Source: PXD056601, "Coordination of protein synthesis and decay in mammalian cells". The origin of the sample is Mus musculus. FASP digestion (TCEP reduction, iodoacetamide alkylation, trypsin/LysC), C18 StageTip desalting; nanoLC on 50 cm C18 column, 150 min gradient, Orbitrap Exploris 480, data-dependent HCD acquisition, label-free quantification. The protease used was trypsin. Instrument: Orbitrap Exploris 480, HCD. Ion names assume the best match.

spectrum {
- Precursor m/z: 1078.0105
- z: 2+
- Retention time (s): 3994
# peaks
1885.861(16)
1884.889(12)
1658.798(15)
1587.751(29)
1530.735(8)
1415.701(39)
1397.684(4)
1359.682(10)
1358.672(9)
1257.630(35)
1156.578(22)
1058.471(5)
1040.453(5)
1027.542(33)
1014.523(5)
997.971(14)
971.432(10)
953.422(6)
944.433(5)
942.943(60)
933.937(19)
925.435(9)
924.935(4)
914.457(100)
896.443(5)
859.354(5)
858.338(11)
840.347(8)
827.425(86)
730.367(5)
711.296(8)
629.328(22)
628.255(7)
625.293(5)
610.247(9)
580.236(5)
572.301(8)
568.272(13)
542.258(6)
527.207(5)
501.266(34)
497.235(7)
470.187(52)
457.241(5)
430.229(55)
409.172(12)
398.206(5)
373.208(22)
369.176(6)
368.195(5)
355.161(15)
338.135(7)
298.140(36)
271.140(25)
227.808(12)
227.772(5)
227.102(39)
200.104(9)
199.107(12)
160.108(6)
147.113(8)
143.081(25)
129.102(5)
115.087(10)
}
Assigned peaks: 147.113 is y1, 373.208 is y3, 430.229 is y4, 501.266 is y5, 572.301 is y6, 629.328 is y7, 730.367 is y8, 827.425 is y9, 914.457 is y10, 1027.542 is y11, 1156.578 is y12, 1257.630 is y13, 1358.672 is y14, 1415.701 is y15, 1530.735 is y16, 1587.751 is y17, 1658.798 is y18, 1884.889 is y20, 942.943 is y20++, 143.081 is b2, 271.140 is b3, 368.195 is b4, 497.235 is b5, 568.272 is b6, 625.293 is b7, 129.102 is y1-H2O, 896.443 is y10-H2O, 1397.684 is y15-H2O, 933.937 is y20-H2O++, 997.971 is y21-H2O++, 115.087 is a2, 199.107 is int(PT), 200.104 is int(AQ), 227.102 is int(PE), 298.140 is int(PEA), 355.161 is int(QPE), 398.206 is int(PTGAA), 470.187 is int(PEAGD), 527.207 is int(PEAGDG), 1359.682 is y14 isotope
Peptide matches:
- AAQPEAGDGTTEISPTGAAGPEK (confidence 99%)
Molecular formula: C89H143N25O37
Intensity explained: 84%
Backbone bonds with an ion: 20 of 22
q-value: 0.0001
Source protein: Ribosome biogenesis protein NOP53 (Nop53, Q8BTX4)